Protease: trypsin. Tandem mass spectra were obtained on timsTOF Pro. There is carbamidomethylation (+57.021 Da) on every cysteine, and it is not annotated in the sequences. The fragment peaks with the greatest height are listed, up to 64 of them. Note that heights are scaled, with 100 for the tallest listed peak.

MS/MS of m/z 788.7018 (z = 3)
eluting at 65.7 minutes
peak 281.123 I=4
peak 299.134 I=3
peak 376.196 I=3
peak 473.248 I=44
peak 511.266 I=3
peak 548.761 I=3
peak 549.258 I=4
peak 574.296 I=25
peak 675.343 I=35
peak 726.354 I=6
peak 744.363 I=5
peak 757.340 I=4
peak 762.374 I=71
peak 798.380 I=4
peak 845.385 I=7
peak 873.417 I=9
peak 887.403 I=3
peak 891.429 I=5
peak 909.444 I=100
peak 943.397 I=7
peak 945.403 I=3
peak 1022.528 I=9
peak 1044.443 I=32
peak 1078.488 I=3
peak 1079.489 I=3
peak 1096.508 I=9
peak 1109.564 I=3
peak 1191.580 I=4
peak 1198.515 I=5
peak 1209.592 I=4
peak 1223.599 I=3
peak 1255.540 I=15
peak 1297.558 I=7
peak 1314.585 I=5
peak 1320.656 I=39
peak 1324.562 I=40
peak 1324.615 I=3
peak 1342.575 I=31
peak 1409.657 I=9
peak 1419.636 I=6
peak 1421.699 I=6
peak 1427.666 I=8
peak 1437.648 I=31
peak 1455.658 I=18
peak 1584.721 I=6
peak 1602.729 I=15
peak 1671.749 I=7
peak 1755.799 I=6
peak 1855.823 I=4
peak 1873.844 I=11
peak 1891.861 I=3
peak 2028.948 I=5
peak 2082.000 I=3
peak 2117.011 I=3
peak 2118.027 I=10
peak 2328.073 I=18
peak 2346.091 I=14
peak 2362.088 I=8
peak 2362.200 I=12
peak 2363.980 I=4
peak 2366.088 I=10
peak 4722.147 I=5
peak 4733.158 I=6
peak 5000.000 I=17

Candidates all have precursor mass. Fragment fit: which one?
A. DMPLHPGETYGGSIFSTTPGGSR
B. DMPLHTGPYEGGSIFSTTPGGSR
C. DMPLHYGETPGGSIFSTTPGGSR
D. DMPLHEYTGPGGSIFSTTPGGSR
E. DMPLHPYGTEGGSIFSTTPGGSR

Best fit: C
A count of matched b and y ions gives 18 for A, 17 for B, 22 for C, 19 for D and 17 for E.

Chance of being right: 0.99
Fragment assignments: y4 at 376.196, y5 +P at 473.248, y6 +T at 574.296, y7 +T at 675.343, y8 +S at 762.374, y9 +F at 909.444, y10 +I at 1022.528, y11 +S at 1109.564, y13 +GG at 1223.599, y14 +P at 1320.656, y15 +T at 1421.699, y21 at 2118.027, b6 at 757.340, b8 +GE at 943.397, b9 +T at 1044.443, b11 +PG at 1198.515, b12 +G at 1255.540, b13 +S at 1342.575, b14 +I at 1455.658, b15 +F at 1602.729, b16++ +S at 845.385, b18 +TT at 1891.861, y8-H2O at 744.363, y9-H2O at 891.429, b13-H2O at 1324.562, b14-H2O at 1437.648, b15-H2O at 1584.721, b16-H2O at 1671.749, b18-H2O at 1873.844, a13 at 1314.585, a14 at 1427.666, internal PGGS at 299.134, internal PLHY at 511.266